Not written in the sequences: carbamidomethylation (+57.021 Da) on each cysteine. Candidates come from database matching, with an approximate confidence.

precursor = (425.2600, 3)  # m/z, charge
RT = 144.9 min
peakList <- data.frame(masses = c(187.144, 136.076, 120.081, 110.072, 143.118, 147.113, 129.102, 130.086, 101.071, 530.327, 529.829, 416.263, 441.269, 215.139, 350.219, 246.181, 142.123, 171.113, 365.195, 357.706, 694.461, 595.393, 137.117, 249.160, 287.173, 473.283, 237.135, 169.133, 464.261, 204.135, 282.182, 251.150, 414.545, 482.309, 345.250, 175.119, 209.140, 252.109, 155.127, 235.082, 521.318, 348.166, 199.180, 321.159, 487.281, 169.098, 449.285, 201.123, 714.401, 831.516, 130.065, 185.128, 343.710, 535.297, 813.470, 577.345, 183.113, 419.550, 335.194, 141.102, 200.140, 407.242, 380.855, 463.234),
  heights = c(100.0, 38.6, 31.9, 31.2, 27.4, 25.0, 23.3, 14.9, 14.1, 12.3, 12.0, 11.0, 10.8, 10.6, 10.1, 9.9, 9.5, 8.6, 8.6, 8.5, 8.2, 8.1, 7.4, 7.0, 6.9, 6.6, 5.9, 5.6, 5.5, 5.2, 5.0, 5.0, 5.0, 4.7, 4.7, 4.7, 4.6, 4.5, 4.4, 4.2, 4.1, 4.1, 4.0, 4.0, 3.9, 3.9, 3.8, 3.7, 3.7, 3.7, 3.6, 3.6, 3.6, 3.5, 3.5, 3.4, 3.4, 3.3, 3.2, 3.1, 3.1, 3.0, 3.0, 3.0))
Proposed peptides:
  TILN[Deamidated]HVLHVVK [75%]
  TILNHVLHVVK as its M+1 isotope [20%]
Precursor neutral mass: 1272.758 Da
Ion assignments for the first candidate: immonium H (110.07), y(1)-H2O+ (129.10), y(1)-NH3+ (130.09), y(1)+ (147.11), a(2)+ (187.14), b(2)+ (215.14), y(2)+ (246.18), y(3)+ (345.25), internal HVL (350.22), y(7)++ (416.26), internal VLHV (449.29), y(4)+ (482.31), internal HVLH (487.28), y(5)+ (595.39), y(6)+ (694.46), y(7)+ (831.52)

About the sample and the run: organism=Homo sapiens. Sample conditions: material: formalin-fixed paraffin-embedded tumor tissue; clinical group: diffuse large B-cell lymphoma; mixed: patient tumor and super-SILAC cell line standard; extract: tryptic peptides, strong anion exchange fractionation. The peptides result from digestion with trypsin. Fragmentation type: HCD.